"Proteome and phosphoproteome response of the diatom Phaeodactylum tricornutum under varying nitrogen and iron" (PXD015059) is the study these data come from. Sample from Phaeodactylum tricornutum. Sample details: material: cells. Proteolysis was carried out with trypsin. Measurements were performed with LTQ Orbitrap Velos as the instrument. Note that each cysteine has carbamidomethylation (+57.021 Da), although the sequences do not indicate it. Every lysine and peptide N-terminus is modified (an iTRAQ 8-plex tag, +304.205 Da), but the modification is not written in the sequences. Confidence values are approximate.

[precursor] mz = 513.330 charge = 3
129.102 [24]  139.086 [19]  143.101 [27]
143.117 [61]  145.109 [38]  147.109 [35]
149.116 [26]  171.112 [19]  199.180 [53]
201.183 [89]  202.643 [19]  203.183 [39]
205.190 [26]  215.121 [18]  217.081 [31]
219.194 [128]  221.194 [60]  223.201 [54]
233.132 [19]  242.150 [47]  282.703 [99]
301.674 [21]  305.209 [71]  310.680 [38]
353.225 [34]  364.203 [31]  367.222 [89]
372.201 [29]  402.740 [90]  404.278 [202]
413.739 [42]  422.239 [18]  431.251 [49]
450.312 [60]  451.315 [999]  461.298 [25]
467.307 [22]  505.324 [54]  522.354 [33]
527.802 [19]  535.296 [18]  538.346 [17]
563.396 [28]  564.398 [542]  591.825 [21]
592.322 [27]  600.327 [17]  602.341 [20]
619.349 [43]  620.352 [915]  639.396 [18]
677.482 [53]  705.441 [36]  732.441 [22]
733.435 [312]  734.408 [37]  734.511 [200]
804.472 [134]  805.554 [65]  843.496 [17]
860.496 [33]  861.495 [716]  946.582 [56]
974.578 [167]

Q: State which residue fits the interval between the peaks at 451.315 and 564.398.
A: Gap of 113.083 observed, consistent with residue mass 113.084 for leucine or isoleucine (L/I).

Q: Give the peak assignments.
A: 451.315 -> y(1)+ +K, 564.398 -> y(2)+ +I, 282.703 -> y(2)++, 677.482 -> y(3)+ +L, 404.278 -> b(1)+ +V, 505.324 -> b(2)+ +T, 620.352 -> b(3)+ +D, 733.435 -> b(4)+ +I, 804.472 -> b(5)+ +A, 861.495 -> b(6)+ +G, 974.578 -> b(7)+ +L, 602.341 -> b(3)-H2O+, 705.441 -> a(4)+, 946.582 -> a(7)+, 143.117 -> internal GL-CO, 171.112 -> internal GL, 217.081 -> internal TD, 242.150 -> internal IAG, 305.209 -> intact tag

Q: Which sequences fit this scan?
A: VTDIAGLIK
Confidence: 99%

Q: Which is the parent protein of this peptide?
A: Obg-like ATPase homolog (PHATRDRAFT_23371, B7GBB5), residues 96 to 104.

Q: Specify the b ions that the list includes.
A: b1, b2, b3, b4, b5, b6 and b7.